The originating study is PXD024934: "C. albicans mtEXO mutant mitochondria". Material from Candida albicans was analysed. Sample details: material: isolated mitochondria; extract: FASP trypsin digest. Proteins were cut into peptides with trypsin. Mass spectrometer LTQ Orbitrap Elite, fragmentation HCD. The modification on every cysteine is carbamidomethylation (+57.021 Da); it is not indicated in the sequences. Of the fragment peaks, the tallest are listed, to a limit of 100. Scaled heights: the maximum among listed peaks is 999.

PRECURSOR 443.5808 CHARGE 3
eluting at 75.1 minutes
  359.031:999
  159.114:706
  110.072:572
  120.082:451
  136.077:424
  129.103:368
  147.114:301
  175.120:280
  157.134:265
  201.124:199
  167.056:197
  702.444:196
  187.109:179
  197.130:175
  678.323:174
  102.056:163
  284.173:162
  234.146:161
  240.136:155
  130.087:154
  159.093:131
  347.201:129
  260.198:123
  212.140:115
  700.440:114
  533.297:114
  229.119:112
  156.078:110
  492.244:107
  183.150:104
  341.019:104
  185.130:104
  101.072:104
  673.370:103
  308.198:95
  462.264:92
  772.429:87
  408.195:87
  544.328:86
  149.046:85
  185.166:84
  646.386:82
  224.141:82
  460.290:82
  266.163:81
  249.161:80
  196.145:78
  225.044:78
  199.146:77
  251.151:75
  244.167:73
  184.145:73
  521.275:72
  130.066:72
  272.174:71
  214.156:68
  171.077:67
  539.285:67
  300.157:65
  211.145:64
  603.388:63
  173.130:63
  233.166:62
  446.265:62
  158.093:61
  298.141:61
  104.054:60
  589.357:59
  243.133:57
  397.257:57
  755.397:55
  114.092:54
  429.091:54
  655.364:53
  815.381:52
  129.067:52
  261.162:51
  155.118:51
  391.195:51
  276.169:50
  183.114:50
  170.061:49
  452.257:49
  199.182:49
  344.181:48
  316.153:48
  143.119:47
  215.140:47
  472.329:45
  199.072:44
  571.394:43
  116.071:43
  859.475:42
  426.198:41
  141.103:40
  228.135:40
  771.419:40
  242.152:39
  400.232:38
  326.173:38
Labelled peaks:
101.072  a1
102.056  E immonium
110.072  H immonium
120.082  F immonium
129.103  y1-18
130.087  y1-17
147.114  y1
214.156  a2
224.141  b2-18
242.152  b2
266.163  y2-18
284.173  y2
298.141  internal VES-18
316.153  internal VES
397.257  y3
452.257  b4-18
539.285  b5-18
544.328  y4
655.364  y5-18
673.370  y5
772.429  y6
859.475  y7
Rank 1: QLVESVEFLHK
Reliability: very high
Formula: C61H97N15O18
Intensity explained: 27%
Bonds covered: 8 of 10
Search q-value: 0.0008
Species: Candida albicans
Neutral mass: 1327.721 Da
Stretches of unproven order: Q1-L2, V3-E4